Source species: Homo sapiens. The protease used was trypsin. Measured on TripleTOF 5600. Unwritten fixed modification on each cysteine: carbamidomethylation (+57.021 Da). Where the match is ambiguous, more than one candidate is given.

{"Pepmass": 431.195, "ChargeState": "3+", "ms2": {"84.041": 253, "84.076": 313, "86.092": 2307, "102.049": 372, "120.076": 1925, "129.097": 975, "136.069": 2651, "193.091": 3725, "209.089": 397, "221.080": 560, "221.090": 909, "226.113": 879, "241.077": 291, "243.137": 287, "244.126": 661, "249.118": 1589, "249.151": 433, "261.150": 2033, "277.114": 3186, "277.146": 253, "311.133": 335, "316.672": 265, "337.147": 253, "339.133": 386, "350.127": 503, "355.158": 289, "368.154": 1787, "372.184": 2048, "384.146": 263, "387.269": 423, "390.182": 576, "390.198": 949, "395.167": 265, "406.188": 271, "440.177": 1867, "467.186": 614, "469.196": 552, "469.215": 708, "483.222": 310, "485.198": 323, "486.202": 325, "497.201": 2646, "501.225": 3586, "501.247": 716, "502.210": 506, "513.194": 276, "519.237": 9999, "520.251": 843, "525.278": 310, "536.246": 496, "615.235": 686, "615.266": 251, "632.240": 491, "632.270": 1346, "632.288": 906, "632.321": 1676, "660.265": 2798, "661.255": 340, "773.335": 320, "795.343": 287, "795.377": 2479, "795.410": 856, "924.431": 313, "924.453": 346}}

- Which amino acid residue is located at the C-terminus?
  Lysine, written K.

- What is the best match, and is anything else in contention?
  GYFEYIEENK
Conf.: secure, 99%

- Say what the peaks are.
  y2 261.150 | y3 390.198 | y4 519.237 | y5 632.321 | y5++ 316.672 | y6 795.377 | y7 924.431 | y8++ 536.246 | b2 221.090 | b3 368.154 | b4 497.201 | b5 660.265 | b6 773.335 | y2-NH3 244.126 | y3-H2O 372.184 | y4-H2O 501.225 | y4-NH3 502.210 | a5 632.270 | internal FE 277.114 | internal YFE 440.177

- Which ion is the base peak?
  For m/z 519.237, the assignment is y4: the last 4 residues (EENK), charge 1+.

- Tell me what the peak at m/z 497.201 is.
  m/z 497.201 corresponds to b4, i.e. the first 4 residues (GYFE), charge 1+.

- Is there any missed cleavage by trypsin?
  No, none.